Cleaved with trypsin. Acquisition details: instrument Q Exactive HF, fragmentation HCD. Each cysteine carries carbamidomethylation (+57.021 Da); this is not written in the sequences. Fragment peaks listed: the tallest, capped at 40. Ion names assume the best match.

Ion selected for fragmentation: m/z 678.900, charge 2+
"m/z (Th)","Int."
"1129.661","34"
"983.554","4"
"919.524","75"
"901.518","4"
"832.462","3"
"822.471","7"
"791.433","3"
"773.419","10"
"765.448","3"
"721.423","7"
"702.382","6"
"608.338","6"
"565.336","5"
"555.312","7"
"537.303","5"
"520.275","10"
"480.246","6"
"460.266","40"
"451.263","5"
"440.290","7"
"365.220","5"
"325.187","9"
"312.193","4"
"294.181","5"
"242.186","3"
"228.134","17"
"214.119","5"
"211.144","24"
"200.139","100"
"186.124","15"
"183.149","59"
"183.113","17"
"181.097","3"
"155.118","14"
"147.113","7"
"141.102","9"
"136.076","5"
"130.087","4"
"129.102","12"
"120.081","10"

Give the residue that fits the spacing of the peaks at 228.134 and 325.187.
The two peaks differ by 97.053; this matches proline (P), residue mass 97.053.

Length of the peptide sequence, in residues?
12 residues in total.

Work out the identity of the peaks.
120.081  imm F
129.102  y1-18
130.087  y1-17
147.113  y1
183.149  int IP-28
200.139  a2
211.144  int IP
228.134  b2
242.186  int LK
294.181  int IPT-18
312.193  int IPT
325.187  b3
365.220  y3
440.290  int PTLK
451.263  y8-18(2+)
460.266  y8(2+)
480.246  y4
555.312  int PTLKD
565.336  y10(2+)
608.338  y5
702.382  int PTLKDF
721.423  y6
822.471  y7
901.518  y8-18
919.524  y8
1129.661  y10

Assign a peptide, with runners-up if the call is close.
NIPIPTLKDFAK, 99%

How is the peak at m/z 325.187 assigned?
Assignment for m/z 325.187: b3, i.e. the first 3 residues (NIP), charge 1+.

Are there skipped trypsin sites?
After K8; 1 in total.

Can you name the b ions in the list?
b2 and b3.